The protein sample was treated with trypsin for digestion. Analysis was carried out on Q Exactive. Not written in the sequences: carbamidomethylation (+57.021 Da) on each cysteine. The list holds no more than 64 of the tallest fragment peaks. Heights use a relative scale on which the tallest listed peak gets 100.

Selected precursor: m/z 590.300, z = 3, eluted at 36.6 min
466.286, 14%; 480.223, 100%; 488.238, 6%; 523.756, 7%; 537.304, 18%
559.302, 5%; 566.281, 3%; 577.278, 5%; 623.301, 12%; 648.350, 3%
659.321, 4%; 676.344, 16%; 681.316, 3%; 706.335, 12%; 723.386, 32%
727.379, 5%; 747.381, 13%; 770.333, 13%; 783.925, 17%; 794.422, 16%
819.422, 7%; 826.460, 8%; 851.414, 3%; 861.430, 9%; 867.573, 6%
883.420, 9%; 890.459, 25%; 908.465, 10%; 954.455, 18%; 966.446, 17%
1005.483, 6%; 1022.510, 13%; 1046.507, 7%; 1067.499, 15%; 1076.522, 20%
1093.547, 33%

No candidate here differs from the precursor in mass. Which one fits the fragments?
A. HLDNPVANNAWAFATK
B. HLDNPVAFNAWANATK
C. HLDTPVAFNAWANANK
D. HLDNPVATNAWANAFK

Answer: A
Match counts for b and y ions: 14 for A, 6 for B, 0 for C and 6 for D.

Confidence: near certain
Annotation:
b4 480.223
y10 1093.547
y6 723.386
y8-H2O 890.459
y10-NH3 1076.522
y5 537.304
y7 794.422
b6 676.344
y9 1022.510
b7 747.381
y8 908.465
b8 861.430
b10 1046.507
b10²⁺ 523.756
b9²⁺ 488.238
y9-NH3 1005.483
b5 577.278
b6-NH3 659.321
a6 648.350